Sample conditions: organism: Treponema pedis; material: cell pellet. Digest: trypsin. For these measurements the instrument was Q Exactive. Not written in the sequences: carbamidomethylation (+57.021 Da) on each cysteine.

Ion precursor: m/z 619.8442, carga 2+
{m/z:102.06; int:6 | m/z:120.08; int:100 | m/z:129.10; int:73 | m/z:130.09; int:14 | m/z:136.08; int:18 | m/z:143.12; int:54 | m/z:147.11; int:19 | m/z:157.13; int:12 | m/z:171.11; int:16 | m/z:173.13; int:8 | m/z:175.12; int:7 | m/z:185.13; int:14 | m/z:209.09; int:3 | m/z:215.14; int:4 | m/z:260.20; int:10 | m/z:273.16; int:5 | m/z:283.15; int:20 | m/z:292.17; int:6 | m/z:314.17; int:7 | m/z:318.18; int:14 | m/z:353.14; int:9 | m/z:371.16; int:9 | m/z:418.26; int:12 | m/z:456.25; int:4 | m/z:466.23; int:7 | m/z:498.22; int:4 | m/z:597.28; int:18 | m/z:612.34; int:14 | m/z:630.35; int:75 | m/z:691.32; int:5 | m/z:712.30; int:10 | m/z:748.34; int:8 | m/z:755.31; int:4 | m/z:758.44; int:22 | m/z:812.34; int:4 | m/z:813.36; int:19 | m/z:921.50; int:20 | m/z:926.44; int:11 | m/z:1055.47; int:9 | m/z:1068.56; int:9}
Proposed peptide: GIFYKPDGTLK (0.99)
Modifications: none | Formula: C59H91N13O16 | Theoretical neutral mass: 1237.6707 Da | Intensity explained: 72% | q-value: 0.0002 | Precursor neutral mass: 1237.674 Da | Order taken from the database: G1-I2, P6-D7, G8-T9
Peak labels: immonium F 120.08 | y1-H2O 129.10 | y1-NH3 130.09 | immonium Y 136.08 | a2 143.12 | y1 147.11 | b2 171.11 | int TL 215.14 | y2 260.20 | int YK 292.17 | b3 318.18 | int PDGT 371.16 | y4 418.26 | y6-H2O 612.34 | y6 630.35 | y7 758.44 | y8 921.50 | y9 1068.56
Likely co-fragmented peptide: IAELTDVCYR/2 at m/z 620.31, with y1 175.12 | b2 185.13 | b3 314.17 | y4 597.28 | y5 712.30 | y6 813.36 | y7 926.44